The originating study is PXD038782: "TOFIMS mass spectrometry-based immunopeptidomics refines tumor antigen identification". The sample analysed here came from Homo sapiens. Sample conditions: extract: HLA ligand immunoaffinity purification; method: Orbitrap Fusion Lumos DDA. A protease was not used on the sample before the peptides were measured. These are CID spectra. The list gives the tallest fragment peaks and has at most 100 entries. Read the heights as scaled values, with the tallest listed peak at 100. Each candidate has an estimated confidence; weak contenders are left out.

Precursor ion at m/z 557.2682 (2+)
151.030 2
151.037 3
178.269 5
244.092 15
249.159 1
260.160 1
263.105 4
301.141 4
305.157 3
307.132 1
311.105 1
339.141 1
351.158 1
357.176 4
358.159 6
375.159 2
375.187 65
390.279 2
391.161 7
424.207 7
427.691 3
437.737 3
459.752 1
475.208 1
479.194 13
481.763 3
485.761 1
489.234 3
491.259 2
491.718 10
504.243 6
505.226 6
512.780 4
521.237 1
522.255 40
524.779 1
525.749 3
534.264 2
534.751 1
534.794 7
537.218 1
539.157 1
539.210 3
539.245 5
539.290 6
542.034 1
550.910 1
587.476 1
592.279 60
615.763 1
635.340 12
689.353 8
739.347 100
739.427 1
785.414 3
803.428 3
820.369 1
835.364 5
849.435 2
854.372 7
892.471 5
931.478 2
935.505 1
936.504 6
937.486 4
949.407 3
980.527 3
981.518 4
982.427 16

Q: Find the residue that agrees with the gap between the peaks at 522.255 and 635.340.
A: Delta = 113.085; match: leucine or isoleucine (L/I) (residue mass 113.084).

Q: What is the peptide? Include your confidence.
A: M(+15.99)YPAIFDQL (0.99)

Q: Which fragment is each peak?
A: 260.160 y2; 375.187 y3; 522.255 y4; 635.340 y5; 803.428 y7; 311.105 b2; 479.194 b4; 592.279 b5; 739.347 b6; 854.372 b7; 982.427 b8; 357.176 y3-H2O; 358.159 y3-NH3; 504.243 y4-H2O; 505.226 y4-NH3; 689.353 y6-NH3; 785.414 y7-H2O; 244.092 internal DQ; 391.161 internal FDQ

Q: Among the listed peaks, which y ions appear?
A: y2, y3, y4, y5 and y7.

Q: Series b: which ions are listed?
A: b2, b4, b5, b6, b7 and b8.